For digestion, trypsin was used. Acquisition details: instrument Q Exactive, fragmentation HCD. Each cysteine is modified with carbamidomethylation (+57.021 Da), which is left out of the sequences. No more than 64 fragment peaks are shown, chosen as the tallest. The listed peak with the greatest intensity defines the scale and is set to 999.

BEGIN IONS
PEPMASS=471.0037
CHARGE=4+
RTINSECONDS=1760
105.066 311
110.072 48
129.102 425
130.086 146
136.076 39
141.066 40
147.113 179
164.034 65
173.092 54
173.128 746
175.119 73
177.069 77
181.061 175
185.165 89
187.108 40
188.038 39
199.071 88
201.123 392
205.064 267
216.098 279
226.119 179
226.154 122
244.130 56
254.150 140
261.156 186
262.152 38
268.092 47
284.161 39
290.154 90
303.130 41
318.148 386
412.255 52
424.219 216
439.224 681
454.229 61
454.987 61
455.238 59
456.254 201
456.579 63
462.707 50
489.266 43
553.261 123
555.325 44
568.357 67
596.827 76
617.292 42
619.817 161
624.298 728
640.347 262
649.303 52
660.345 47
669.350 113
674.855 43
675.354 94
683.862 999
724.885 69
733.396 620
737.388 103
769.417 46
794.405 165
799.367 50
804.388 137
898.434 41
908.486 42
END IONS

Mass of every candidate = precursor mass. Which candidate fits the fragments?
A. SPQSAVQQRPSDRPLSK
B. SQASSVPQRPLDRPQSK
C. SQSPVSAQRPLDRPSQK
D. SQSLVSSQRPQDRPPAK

Candidate D.

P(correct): 0.99
Interpreted peaks: {"129.10": "y1-H2O", "130.09": "y1-NH3", "147.11": "y1", "199.07": "b2-NH3", "201.12": "y2-NH3", "216.10": "b2", "303.13": "b3", "412.26": "y4", "489.27": "y13+++", "568.36": "y5", "596.83": "y10++", "640.35": "y11++", "674.86": "y12-H2O++", "675.35": "y12-NH3++", "683.86": "y12++", "724.89": "y13-NH3++", "733.40": "y13++", "908.49": "y8"}